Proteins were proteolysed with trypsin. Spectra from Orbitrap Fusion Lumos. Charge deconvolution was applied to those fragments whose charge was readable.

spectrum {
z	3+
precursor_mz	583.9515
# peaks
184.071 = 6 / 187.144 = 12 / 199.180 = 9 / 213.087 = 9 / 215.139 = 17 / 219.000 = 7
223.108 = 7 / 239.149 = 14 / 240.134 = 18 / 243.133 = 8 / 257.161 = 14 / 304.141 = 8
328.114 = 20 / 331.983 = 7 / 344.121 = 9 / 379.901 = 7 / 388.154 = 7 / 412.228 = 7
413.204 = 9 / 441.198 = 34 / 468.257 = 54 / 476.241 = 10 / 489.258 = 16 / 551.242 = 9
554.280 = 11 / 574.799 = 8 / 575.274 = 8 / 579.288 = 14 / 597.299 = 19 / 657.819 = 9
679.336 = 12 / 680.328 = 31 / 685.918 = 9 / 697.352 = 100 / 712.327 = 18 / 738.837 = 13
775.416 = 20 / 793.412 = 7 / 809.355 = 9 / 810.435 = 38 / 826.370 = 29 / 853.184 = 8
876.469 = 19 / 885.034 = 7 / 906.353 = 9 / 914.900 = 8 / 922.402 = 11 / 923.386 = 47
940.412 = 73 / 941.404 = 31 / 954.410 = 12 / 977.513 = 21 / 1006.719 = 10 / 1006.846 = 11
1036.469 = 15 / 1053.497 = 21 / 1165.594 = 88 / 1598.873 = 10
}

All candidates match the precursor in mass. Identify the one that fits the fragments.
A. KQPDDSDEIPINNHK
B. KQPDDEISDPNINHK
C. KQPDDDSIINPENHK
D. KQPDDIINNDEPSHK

Chosen: D (KQPDDIINNDEPSHK). Number of matched b and y ions: 1 for A, 1 for B, 1 for C and 9 for D.

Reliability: 99%
Peak annotations:
697.352: b6+
940.412: y8+
468.257: y4+
923.386: y8-NH3+
810.435: b7+
441.198: PDDI internal
680.328: b6-NH3+
826.370: y7+
1053.497: y9+
328.114: PDD internal
597.299: y5+
712.327: y6+
240.134: b2-NH3+
1036.469: y9-NH3+
257.161: b2+
579.288: y5-H2O+
239.149: b2-H2O+
738.837: y13-NH3++
679.336: b6-H2O+
922.402: y8-H2O+
554.280: PDDII internal
213.087: PD internal
344.121: NND internal
793.412: b7-NH3+